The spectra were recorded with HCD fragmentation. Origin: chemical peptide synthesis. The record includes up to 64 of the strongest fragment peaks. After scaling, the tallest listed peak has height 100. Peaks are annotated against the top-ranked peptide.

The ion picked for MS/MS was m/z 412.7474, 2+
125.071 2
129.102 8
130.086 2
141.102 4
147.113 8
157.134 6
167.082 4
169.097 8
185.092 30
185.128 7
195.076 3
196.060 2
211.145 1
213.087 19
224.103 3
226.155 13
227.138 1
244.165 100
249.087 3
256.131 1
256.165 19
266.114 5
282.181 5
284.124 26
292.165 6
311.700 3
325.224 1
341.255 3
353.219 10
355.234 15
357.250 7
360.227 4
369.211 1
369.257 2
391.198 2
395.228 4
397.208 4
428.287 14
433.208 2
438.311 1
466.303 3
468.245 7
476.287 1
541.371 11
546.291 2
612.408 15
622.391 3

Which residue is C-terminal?
Lysine, i.e. K.

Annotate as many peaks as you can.
147.113 y1, 244.165 y2, 357.250 y3, 428.287 y4, 541.371 y5, 612.408 y6, 355.234 y7²⁺, 213.087 b2, 284.124 b3, 397.208 b4, 468.245 b5, 129.102 y1-H2O, 130.086 y1-NH3, 226.155 y2-H2O, 227.138 y2-NH3, 195.076 b2-H2O, 266.114 b3-H2O, 185.092 a2, 256.131 a3, 369.211 a4, 141.102 int(PA-CO), 157.134 int(AI-CO), 169.097 int(PA), 185.128 int(AI), 211.145 int(IP), 256.165 int(AIA), 282.181 int(PAI), 353.219 int(PAIA), 466.303 int(PAIAI)

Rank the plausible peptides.
DPAIAIPK
Estimated confidence: 99%
Not ruled out: none close

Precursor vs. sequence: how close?
The calculated m/z is 412.7475, so the error is -0.1 ppm.

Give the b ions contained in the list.
b2, b3, b4 and b5.

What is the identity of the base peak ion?
The signal at m/z 244.165 is annotated y2: the last 2 residues (PK), charge 1+.

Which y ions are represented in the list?
y1, y2, y3, y4, y5, y6 and y7.